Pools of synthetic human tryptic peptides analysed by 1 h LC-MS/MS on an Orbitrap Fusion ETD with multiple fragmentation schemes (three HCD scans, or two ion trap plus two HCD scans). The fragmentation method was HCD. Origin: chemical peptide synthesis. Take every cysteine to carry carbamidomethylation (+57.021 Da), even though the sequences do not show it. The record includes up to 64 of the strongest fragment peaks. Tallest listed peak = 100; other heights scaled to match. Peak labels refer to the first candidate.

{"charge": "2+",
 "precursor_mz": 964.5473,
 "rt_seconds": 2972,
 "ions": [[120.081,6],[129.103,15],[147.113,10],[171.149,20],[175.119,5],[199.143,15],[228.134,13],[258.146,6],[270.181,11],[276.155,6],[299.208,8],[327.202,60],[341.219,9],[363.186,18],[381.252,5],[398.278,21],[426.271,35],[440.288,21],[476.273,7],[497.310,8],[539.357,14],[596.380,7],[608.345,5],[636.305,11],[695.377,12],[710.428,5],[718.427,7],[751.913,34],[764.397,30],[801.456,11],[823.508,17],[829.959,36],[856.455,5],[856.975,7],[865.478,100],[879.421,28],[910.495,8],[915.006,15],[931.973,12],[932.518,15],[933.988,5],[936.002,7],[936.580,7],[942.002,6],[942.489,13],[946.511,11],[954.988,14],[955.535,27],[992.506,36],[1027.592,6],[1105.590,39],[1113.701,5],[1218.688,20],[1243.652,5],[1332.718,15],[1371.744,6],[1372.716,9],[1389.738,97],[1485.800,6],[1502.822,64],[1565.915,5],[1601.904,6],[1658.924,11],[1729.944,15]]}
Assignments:
147.113: y1
276.155: y2
363.186: y3
476.273: y4
636.305: y5
764.397: y6
879.421: y7
992.506: y8
1105.590: y9
1218.688: y10
1332.718: y11
1389.738: y12
695.377: y12++
1502.822: y13
751.913: y13++
1601.904: y14
801.456: y14++
1658.924: y15
829.959: y15++
1729.944: y16
865.478: y16++
915.006: y17++
199.143: b2
270.181: b3
327.202: b4
426.271: b5
539.357: b6
596.380: b7
710.428: b8
823.508: b9
936.580: b10
1565.915: b15
129.103: y1-H2O
258.146: y2-H2O
1371.744: y12-H2O
1372.716: y12-NH3
1485.800: y13-NH3
856.975: y16-NH3++
171.149: a2
299.208: a4
398.278: a5
955.535: precursor-H2O++
228.134: int(NL)
341.219: int(NLL)
Likeliest peptide: VVAGVLGNLLLDKCLSEK
Certainty: near certain, 99%
Could also be: none
Elemental formula: C85H150N22O26S
Theoretical neutral mass: 1927.0812 Da
Precursor mass error: -0.6 ppm
Matched intensity: 85%